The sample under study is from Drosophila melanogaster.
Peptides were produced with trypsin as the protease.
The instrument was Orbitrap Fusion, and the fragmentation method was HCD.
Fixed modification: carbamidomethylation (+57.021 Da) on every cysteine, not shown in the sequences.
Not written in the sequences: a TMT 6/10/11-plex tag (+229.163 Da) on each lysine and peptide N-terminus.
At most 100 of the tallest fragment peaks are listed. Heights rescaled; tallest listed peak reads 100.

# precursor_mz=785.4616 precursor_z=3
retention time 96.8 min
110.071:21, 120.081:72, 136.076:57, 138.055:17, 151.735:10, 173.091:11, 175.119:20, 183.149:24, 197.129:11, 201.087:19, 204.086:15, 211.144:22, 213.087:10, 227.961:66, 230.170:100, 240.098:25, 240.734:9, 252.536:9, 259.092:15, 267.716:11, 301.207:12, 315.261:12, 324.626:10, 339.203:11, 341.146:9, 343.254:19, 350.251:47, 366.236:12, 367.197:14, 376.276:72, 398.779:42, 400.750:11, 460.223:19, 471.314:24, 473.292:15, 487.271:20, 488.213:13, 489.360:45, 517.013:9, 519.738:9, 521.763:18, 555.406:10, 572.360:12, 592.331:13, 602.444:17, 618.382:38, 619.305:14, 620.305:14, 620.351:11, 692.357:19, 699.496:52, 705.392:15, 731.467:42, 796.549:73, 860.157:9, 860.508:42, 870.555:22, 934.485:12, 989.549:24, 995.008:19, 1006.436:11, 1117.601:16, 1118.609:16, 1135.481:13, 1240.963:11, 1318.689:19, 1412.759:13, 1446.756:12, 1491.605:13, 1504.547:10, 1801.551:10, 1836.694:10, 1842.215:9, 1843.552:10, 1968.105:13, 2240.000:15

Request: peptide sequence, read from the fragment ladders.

Given a precursor m/z of 785.4616 and a charge of 3+, the neutral mass equals 2353.363 Da.

The y ions, taken from the C-terminus, build up from water plus a proton (19.018):
y1 376.276: +357.258 = K(+229.16)
y2 489.360: +113.084 = L/I
y3 602.444: +113.084 = L/I
y4 699.496: +97.052 = P
y5 796.549: +97.053 = P
Mass difference, last y ion to MH+: 1557.82 = an unassigned stretch

From the N-terminus, the b series, with one proton (1.007) as its origin:
b1 343.254: +342.247 = L/I with the terminal +229.16
b2 471.314: +128.060 = Q
b3 618.382: +147.068 = F
b4 731.467: +113.085 = L/I
b5 860.508: +129.041 = E
b6 989.549: +129.041 = E
b7 1117.601: +128.052 = Q

Joining the ladders at b 1117.601 and y 796.549: 441.23 = an unassigned stretch

Together the steps give LQFLEEQ{441.23}PPLLK, with each open stretch written as its mass. L is written for L/I.

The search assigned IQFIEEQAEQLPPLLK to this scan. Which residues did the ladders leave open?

441.23 Da is AEQL, whose residues add up to 441.222.
Total: 2353.366 Da calculated, 2353.363 Da from the precursor.

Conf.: 99%
Ion assignments:
230.170: cleaved tag
796.549: y5
120.081: imm. F
376.276: y1
699.496: y4
350.251: y4(2+)
489.360: y2
398.779: y5(2+)
731.467: b4
860.508: b5
618.382: b3
471.314: b2
989.549: b6
343.254: b1
602.444: y3
1118.609: b7 iso1
1117.601: b7
315.261: a1
339.203: int QLP